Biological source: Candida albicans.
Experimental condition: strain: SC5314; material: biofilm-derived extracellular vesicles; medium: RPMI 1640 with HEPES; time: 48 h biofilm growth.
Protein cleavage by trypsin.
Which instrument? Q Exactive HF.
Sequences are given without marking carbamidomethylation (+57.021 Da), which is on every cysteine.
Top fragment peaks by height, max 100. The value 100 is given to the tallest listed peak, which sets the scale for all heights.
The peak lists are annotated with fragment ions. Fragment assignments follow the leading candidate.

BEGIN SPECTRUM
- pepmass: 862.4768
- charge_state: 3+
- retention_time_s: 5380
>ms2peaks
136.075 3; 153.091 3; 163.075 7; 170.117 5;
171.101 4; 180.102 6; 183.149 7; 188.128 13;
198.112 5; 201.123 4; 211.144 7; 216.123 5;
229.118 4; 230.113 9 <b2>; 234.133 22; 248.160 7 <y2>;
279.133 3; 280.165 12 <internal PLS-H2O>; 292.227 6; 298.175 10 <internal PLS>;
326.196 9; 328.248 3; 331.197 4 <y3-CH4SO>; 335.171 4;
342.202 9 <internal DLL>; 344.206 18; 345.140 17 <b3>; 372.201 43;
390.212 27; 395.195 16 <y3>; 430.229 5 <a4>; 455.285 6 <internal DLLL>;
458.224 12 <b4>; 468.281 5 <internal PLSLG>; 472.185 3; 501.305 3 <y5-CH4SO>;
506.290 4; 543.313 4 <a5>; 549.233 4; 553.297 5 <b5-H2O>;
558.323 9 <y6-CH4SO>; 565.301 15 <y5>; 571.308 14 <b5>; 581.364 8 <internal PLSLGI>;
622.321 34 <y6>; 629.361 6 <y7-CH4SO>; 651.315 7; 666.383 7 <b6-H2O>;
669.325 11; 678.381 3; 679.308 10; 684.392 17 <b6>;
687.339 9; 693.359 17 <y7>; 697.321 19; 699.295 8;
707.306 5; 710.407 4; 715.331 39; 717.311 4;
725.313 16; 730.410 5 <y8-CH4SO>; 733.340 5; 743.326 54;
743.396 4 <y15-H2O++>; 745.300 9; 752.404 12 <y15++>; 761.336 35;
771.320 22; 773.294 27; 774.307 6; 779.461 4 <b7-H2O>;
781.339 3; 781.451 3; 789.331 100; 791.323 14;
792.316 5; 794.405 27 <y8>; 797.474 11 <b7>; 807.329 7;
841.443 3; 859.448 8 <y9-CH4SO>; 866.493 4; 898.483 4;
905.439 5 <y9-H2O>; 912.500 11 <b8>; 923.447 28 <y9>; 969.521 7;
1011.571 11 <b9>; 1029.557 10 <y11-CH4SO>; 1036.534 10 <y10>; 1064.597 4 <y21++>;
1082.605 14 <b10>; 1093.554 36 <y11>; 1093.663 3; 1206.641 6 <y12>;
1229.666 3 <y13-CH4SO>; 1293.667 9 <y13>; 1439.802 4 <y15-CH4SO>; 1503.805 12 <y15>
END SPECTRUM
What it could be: {"TQDLLLLDVAPLSLGIETAGGIM[+15.9949]TK": "50%", "TQDILLLDVAPLSLGIETAGGIM[+15.9949]TK": "50%"}
The sequence fits with Ile and with Leu.
Observed mass: 2584.409 Da